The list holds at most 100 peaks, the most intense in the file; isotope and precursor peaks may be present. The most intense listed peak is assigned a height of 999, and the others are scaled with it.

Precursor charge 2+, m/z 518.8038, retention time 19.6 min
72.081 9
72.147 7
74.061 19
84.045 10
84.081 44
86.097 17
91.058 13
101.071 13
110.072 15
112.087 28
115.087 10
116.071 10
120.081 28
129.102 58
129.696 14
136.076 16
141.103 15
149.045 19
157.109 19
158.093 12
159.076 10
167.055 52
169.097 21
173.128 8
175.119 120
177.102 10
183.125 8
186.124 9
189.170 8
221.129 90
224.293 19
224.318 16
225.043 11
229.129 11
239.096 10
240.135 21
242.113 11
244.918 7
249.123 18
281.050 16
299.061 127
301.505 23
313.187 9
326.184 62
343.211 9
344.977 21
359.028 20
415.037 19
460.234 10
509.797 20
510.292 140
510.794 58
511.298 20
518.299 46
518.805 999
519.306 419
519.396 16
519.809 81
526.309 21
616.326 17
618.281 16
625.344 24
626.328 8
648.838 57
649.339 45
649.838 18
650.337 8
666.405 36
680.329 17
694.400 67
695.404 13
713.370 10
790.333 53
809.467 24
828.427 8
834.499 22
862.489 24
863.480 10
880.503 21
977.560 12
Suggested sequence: RAALGGPAPAR (99%)
Elemental formula: C44H77N17O12 | Monoisotopic mass: 1035.5938 Da | Mass error: -0.7 ppm | Intensity explained: 66% | Backbone bonds with an ion: 6 of 10 | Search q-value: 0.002 | Protein: Pyruvate dehydrogenase E1 component (aceE, A0ABY6I4F2) | Order not fixed by the main ion series: A3-L4, P7-A8, P9-A10
Fragment matches: 86.10 [L/I immonium], 112.09 [R-17 immonium], 157.11 [y1-18], 158.09 [y1-17], 175.12 [y1], 229.13 [y2-17], 240.14 [internal APA], 313.19 [internal AALG], 326.18 [y3-17], 343.21 [y3], 509.80 [p-18(2+)], 510.29 [p-17(2+)], 510.79 [p-17(2+) iso1], 511.30 [p-17(2+) iso2], 518.81 [p(2+)], 519.31 [p(2+) iso1], 519.81 [p(2+) iso2], 526.31 [b6], 625.34 [y7], 666.41 [a8], 694.40 [b8], 695.40 [b8 iso1], 809.47 [y9], 834.50 [a10], 862.49 [b10], 863.48 [y10-17], 880.50 [y10]

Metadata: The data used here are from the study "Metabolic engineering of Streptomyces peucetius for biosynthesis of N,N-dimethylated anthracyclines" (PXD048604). Species of origin: Streptomyces peucetius subsp. caesius. For digestion, trypsin was used. Acquisition: HCD on Q Exactive HF.